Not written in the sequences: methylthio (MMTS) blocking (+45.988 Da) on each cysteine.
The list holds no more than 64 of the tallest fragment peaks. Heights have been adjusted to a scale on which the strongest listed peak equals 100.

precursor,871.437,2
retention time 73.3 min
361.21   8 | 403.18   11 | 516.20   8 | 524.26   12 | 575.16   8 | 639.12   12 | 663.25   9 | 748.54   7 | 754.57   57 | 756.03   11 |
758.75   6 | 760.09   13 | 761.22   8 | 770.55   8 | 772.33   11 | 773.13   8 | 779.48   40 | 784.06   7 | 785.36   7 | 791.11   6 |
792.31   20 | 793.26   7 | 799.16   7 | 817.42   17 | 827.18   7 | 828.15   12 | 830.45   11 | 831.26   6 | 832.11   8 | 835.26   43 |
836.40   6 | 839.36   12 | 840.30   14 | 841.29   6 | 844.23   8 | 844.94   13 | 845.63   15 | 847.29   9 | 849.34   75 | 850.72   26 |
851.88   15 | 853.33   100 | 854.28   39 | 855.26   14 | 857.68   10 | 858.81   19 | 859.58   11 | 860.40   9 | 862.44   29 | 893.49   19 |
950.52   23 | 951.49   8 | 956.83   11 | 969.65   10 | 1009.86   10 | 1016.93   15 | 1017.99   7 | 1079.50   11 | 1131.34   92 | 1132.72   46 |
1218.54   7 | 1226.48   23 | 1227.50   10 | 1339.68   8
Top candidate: AIFALM(+15.99)ETPLDYDVK
Conf.: 0.99
PTMs: oxidation on M6
Calculated mass: 1740.8644 Da
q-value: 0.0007
Peak labels: y3 at 361.21 | b4 at 403.18 | b5 at 516.20 | y4 at 524.26 | y5 at 639.12 | b6 at 663.25 | y13²⁺ at 779.48 | b7 at 792.31 | b7 iso1 at 793.26 | y7 at 849.34 | prec-H2O²⁺ at 862.44 | b8 at 893.49 | y8 at 950.52 | y8 iso1 at 951.49 | y9 at 1079.50 | b11 at 1218.54 | y10 at 1226.48 | y10 iso1 at 1227.50 | y11 at 1339.68

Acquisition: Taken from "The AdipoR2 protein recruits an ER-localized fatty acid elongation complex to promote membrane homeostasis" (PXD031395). The study covers Caenorhabditis elegans and Homo sapiens. Anti-HA co-immunoprecipitation proteomics to find interaction partners of the membrane fluidity regulators AdipoR2 (HA-tagged, stably expressed in HEK293 cells, with or without palmitic acid) and its C. elegans homolog PAQR-2 (endogenously HA-tagged). Tagged samples were compared with untagged controls in two independent rounds per organism. Sample conditions: material: whole worms; genotype: HA::PAQR-2 (endogenous tag); extract: anti-HA immunoprecipitate; method: Orbitrap Fusion, CID ion trap. Proteins were proteolysed with trypsin. Fragmentation was done with CID. Fragment m/z values are accurate only to about 0.5.